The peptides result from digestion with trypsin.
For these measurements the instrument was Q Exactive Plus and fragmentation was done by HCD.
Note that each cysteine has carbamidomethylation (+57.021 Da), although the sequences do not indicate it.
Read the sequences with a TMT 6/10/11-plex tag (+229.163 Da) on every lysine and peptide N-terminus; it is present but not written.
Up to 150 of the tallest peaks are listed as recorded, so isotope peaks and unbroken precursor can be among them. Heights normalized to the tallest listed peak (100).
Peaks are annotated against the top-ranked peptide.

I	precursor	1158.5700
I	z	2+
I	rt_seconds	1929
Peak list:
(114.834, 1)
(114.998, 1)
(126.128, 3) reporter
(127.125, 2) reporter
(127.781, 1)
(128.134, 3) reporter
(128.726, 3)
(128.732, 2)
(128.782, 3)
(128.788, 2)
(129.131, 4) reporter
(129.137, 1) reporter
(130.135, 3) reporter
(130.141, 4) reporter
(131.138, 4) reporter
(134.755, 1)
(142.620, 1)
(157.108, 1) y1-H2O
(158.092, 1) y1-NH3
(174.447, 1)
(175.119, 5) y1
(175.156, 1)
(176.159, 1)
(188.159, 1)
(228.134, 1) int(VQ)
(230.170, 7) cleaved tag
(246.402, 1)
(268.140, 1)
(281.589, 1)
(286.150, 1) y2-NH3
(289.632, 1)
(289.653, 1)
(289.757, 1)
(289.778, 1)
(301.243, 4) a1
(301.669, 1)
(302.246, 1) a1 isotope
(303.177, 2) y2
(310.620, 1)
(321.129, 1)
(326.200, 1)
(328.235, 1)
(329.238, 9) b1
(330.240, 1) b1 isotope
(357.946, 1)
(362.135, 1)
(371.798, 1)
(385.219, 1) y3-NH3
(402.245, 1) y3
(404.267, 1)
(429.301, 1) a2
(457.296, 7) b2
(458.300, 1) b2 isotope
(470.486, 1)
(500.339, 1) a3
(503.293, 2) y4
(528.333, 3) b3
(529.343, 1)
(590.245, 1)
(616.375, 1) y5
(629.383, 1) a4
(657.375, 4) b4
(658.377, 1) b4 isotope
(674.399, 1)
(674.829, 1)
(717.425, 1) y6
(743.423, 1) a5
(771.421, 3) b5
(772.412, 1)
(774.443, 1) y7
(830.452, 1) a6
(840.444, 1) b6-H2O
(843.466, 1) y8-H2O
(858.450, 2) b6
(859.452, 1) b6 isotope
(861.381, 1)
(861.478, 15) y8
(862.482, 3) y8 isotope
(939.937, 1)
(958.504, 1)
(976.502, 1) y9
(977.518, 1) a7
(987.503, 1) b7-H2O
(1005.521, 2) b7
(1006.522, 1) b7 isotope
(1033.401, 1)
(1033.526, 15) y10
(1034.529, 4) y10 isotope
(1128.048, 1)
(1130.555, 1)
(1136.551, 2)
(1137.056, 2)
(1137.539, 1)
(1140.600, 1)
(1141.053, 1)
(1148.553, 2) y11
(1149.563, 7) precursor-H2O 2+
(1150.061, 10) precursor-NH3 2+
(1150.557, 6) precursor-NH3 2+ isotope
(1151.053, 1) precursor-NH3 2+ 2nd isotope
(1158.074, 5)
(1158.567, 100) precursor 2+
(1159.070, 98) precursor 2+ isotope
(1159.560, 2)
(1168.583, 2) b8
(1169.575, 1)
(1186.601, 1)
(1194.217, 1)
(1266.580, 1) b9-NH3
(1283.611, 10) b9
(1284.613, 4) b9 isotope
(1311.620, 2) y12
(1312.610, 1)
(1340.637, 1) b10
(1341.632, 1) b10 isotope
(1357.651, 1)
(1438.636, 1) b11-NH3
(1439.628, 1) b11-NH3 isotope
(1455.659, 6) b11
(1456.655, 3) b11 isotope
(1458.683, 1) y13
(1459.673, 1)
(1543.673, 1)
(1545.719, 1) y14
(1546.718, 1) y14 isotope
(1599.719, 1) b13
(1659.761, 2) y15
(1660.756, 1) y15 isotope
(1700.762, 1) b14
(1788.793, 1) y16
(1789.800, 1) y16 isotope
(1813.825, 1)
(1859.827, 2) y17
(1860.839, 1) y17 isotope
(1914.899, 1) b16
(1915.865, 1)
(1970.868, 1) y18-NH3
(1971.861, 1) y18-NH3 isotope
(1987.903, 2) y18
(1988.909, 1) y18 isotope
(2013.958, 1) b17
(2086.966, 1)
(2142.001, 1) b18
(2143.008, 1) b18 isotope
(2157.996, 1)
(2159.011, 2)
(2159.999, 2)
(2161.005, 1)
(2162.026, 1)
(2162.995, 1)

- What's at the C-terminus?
  Arginine, written R.

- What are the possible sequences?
  VQAENSFYDGDSGTLTVQR
Probability correct: 99%

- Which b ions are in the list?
  b1, b2, b3, b4, b5, b6, b7, b8, b9, b10, b11, b13, b14, b16, b17 and b18.